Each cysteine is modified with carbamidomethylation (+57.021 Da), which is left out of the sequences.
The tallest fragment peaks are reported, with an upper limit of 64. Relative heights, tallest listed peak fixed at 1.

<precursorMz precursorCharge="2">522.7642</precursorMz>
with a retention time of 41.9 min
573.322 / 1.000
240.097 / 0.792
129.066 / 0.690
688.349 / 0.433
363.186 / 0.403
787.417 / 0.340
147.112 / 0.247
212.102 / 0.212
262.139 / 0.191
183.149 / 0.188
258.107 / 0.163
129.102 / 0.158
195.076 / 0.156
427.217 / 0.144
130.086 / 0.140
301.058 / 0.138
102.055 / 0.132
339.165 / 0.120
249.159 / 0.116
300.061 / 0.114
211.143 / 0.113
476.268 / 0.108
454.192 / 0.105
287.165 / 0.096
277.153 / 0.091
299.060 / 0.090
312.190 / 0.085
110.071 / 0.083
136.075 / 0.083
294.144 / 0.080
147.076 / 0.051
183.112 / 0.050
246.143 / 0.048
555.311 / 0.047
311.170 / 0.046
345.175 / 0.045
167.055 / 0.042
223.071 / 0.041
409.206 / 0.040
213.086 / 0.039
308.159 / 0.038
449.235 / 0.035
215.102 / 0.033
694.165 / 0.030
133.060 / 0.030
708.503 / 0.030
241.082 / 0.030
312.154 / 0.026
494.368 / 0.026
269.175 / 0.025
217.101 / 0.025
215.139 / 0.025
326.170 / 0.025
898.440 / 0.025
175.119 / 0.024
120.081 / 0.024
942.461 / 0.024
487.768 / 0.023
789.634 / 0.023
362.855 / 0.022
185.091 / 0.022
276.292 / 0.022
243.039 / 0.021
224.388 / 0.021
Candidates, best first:
* EQVDPLTDK (prob. 0.99)
Mods: none | Formula: C44H73N11O18 | Error: +0.3 ppm | Intensity explained: 67% | Cleavages seen: 7 of 8 | Termini: one end was not made by the enzyme
Assignments: 102.055 a1, 129.102 y1-H2O, 130.086 y1-NH3, 147.112 y1, 183.149 int(PL-CO), 185.091 int(DP-CO), 211.143 int(PL), 213.086 int(DP), 215.102 int(VD), 215.139 int(LT), 240.097 b2-H2O, 241.082 b2-NH3, 258.107 b2, 262.139 y2, 287.165 y5²⁺, 312.154 int(VDP), 312.190 int(PLT), 326.170 int(DPL), 339.165 b3-H2O, 345.175 y3-H2O, 363.186 y3, 427.217 int(DPLT), 449.235 y8-H2O²⁺, 454.192 b4-H2O, 476.268 y4, 555.311 y5-H2O, 573.322 y5, 688.349 y6, 787.417 y7, 898.440 y8-NH3

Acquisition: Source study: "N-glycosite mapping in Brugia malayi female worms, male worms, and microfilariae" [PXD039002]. Species of origin: Brugia malayi. Experimental condition: material: whole worms; time: adult female; treatment: PNGase F deglycosylation in 18O water; extract: total tryptic peptides (no enrichment). The digesting enzyme was trypsin. Instrument used: Q Exactive. Fragmentation used: HCD.